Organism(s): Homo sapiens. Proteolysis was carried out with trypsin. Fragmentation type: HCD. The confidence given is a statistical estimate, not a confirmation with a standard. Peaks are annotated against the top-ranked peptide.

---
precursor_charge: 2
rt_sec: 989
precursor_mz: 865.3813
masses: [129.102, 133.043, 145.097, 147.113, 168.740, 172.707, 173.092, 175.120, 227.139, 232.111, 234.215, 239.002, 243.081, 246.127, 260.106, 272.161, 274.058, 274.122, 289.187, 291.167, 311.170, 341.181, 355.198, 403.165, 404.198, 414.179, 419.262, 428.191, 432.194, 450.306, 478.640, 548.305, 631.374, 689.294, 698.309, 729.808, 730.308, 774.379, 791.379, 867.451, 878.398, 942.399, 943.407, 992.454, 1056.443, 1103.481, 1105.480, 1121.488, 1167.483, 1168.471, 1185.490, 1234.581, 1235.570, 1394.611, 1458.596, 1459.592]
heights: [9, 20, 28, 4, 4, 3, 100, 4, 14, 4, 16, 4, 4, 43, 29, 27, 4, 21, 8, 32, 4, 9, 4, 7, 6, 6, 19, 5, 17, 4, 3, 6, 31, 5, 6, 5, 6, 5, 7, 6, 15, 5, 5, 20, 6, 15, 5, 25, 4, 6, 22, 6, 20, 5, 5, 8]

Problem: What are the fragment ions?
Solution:
  129.10 y1-H2O+
  133.04 imm. C(cam)
  145.10 a2+
  147.11 y1+
  173.09 b2+
  232.11 VC(+57.02)-CO internal
  246.13 C(+57.02)I-CO internal
  260.11 VC(+57.02) internal
  272.16 b3+
  274.12 C(+57.02)I internal
  291.17 y3+
  403.17 C(+57.02)IE internal
  404.20 a4+
  414.18 b4-H2O+
  419.26 y4+
  428.19 y7++
  432.19 b4+
  548.31 y5+
  729.81 y12++
  730.31 y12++ isotope
  942.40 y8+
  943.41 y8+ isotope
  992.45 y9-CH4SO+
  1056.44 y9+
  1121.49 y10-CH4SO+
  1167.48 y10-H2O+
  1168.47 y10-NH3+
  1185.49 y10+
  1234.58 y11-CH4SO+
  1394.61 y12-CH4SO+
  1458.60 y12+
  1459.59 y12+ isotope

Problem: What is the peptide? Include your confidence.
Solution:
* TAVC(+57.02)IENSC(+57.02)M(+15.99)EKGSK [99%]

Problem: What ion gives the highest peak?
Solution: The peak at m/z 173.092 is b2+: the first 2 residues (TA), charge 1+.

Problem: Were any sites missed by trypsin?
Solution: Yes, 1; the enzyme did not cut after K12.